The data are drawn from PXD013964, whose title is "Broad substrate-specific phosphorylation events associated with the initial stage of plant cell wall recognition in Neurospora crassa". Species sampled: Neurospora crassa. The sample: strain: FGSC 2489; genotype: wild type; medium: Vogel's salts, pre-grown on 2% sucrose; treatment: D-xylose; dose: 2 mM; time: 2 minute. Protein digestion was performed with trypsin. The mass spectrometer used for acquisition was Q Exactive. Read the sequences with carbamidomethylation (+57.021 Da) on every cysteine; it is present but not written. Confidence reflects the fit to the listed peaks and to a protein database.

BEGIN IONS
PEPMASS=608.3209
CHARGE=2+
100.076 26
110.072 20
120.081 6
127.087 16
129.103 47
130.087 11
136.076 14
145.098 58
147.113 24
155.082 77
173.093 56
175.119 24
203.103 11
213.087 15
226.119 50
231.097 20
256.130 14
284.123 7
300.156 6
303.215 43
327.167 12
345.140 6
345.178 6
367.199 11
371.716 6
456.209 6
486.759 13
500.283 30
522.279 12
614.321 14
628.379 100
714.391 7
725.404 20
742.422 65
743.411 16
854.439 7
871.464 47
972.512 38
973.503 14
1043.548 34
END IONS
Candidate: ATATENPLDRK (prob. 0.99)
Modifications: none | Molecular formula: C50H86N16O19 | Share of listed intensity explained: 76% | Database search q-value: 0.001 | Source protein: Aconitate hydratase, mitochondrial (tca-3, Q7S4W0) | Location: 25-35 | Neutral mass: 1214.627 Da | Termini: one end was not made by the enzyme | Stretches of unproven order: A1-T2, P7-D9
Marked peaks: 147.113 -> y1, 303.215 -> y2, 628.379 -> y5, 742.422 -> y6, 371.716 -> y6++, 871.464 -> y7, 972.512 -> y8, 486.759 -> y8++, 1043.548 -> y9, 522.279 -> y9++, 173.093 -> b2, 345.178 -> b4, 129.103 -> y1-H2O, 130.087 -> y1-NH3, 854.439 -> y7-NH3, 155.082 -> b2-H2O, 226.119 -> b3-H2O, 327.167 -> b4-H2O, 456.209 -> b5-H2O, 145.098 -> a2, 203.103 -> int. TE-CO, 213.087 -> int. TE-H2O, 231.097 -> int. TE, 345.140 -> int. TEN